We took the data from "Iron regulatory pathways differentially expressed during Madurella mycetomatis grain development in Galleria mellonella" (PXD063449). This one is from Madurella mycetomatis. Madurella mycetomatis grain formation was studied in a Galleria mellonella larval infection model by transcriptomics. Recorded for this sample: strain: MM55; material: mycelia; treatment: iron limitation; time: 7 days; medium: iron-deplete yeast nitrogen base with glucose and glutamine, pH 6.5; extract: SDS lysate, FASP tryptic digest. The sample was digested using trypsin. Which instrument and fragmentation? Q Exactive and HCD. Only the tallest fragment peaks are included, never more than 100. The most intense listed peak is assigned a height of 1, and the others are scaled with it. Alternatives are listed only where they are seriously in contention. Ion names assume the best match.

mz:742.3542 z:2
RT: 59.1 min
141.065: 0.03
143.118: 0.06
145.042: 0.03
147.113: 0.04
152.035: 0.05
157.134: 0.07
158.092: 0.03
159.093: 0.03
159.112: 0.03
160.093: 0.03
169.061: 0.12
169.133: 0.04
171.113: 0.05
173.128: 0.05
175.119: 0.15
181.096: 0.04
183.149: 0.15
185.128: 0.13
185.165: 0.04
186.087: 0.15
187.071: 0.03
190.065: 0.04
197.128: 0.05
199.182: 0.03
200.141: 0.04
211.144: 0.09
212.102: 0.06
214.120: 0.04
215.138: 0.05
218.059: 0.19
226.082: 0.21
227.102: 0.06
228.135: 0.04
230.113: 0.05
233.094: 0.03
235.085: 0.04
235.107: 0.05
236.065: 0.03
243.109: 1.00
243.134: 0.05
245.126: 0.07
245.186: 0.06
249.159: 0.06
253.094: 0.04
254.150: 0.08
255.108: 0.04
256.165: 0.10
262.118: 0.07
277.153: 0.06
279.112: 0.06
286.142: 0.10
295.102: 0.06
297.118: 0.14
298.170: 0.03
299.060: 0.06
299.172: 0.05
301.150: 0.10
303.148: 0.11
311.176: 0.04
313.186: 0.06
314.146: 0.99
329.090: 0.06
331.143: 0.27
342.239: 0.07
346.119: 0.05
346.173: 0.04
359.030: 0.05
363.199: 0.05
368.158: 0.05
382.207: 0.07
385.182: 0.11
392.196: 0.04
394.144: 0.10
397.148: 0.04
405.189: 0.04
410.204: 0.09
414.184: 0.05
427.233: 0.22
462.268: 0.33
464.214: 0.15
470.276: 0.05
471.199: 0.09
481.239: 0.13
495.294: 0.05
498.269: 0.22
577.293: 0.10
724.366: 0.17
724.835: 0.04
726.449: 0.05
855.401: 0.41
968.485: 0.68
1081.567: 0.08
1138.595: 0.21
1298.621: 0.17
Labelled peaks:
mz,ion
158.092,a2
169.061,b2-NH3
175.119,y1
186.087,b2
245.126,y2-NH3
329.090,b3-NH3
331.143,internal-C(cam)GI
346.119,b3
346.173,y3-NH3
363.199,y3
394.144,internal-MFD
462.268,y4
577.293,y5
724.366,y6
855.401,y7
968.485,y8
1081.567,y9
1138.595,y10
1298.621,y11
Top hit: GQC(cam)GIIMFDVTSR - almost certain
Modifications: carbamidomethylation on C3; Elemental formula: C62H102N18O20S2; Theoretical neutral mass: 1482.6959 Da; Intensity explained: 32%; Bond coverage: 10 of 12; From protein: GTP-binding nuclear protein (MMYC01_207430, A0A175VUN5); Observed mass: 1482.694 Da; Specificity: one end was not made by the enzyme